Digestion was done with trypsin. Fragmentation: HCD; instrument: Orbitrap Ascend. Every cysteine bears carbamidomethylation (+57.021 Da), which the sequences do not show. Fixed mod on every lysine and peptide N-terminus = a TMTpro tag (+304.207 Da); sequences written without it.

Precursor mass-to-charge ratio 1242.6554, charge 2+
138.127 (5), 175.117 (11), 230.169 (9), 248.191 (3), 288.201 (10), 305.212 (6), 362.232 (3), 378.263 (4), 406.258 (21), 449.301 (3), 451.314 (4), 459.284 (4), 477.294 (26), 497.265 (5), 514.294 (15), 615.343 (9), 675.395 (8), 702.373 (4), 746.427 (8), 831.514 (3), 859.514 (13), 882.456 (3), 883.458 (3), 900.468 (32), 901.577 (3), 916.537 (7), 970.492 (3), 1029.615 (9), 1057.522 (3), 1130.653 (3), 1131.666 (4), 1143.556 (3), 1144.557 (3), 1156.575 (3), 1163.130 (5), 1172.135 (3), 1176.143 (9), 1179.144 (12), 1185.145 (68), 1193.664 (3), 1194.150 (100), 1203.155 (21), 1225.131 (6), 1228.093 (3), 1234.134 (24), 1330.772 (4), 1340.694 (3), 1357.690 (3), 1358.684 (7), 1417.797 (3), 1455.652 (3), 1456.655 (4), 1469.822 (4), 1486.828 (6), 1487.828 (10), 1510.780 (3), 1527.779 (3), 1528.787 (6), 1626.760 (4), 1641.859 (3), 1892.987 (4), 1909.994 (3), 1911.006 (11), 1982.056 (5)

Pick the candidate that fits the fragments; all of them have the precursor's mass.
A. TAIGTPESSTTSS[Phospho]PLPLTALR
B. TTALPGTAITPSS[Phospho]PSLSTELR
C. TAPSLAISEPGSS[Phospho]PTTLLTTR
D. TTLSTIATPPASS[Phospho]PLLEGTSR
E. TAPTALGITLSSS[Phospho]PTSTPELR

The answer is E. b and y ions with a match: 5 for A, 4 for B, 4 for C, 2 for D and 17 for E.

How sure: probable
Matched peaks:
- 175.117: y1
- 288.201: y2
- 305.212: cleaved tag
- 378.263: a1
- 406.258: b1
- 449.301: a2
- 459.284: b2-H2O
- 477.294: b2
- 497.265: y4-NH3
- 514.294: y4
- 615.343: y5
- 675.395: b4
- 702.373: y6
- 746.427: b5
- 831.514: a6
- 859.514: b6
- 882.456: y8-H2O
- 883.458: y8-NH3
- 900.468: y8
- 916.537: b7
- 1029.615: b8
- 1130.653: b9
- 1131.666: b9 M+1
- 1143.556: y11-H3PO4
- 1144.557: y11-H3PO4 M+1
- 1193.664: p-H3PO4^2
- 1234.134: p-NH3^2
- 1330.772: b11
- 1357.690: y13-H3PO4
- 1417.797: b12
- 1455.652: y13
- 1456.655: y13 M+1
- 1486.828: b13-H3PO4
- 1487.828: b13-H3PO4 M+1
- 1527.779: y15-H3PO4
- 1909.994: y19-H3PO4